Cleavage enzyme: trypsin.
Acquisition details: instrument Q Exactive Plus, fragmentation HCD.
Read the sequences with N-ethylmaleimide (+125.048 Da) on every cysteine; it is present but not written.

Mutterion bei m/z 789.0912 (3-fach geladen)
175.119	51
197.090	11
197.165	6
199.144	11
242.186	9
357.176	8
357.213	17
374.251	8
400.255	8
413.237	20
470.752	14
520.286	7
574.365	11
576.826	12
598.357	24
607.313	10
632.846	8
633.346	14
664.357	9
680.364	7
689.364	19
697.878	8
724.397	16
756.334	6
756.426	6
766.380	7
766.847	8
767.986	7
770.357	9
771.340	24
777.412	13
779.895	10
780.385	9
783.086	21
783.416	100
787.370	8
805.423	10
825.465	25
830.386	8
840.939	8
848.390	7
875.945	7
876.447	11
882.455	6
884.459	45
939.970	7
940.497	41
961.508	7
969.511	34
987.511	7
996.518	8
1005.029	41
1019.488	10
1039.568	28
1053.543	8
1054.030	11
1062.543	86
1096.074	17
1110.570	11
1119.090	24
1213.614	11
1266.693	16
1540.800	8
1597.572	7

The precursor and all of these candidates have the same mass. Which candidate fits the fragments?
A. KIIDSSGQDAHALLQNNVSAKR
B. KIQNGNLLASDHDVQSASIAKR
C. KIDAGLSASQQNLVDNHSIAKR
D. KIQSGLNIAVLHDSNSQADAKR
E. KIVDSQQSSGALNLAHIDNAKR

C, peptide KIDAGLSASQQNLVDNHSIAKR. Matched fragment ions of the b and y series: 7 for A, 9 for B, 29 for C, 7 for D and 7 for E.

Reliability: 99%
Assignments: 175.12 = y1, 374.25 = y3, 574.37 = y5, 825.47 = y7, 413.24 = y7(2+), 940.50 = y8, 470.75 = y8(2+), 1039.57 = y9, 520.29 = y9(2+), 576.83 = y10(2+), 1266.69 = y11, 697.88 = y12(2+), 805.42 = y14(2+), 840.94 = y15(2+), 884.46 = y16(2+), 969.51 = y18(2+), 1005.03 = y19(2+), 1062.54 = y20(2+), 1119.09 = y21(2+), 242.19 = b2, 357.21 = b3, 598.36 = b6, 756.43 = b8, 1213.61 = b12, 607.31 = b12(2+), 1540.80 = b15, 939.97 = b18(2+), 996.52 = b19(2+), 1096.07 = b21(2+), 689.36 = y12-NH3(2+), 875.95 = y16-NH3(2+), 1053.54 = y20-H2O(2+), 1054.03 = y20-NH3(2+), 1110.57 = y21-NH3(2+), 987.51 = b19-H2O(2+), 783.09 = prec-H2O(3+), 783.42 = prec-NH3(3+), 357.18 = int IDAG, 400.26 = int SIAK, 876.45 = y16-NH3(2+) isotope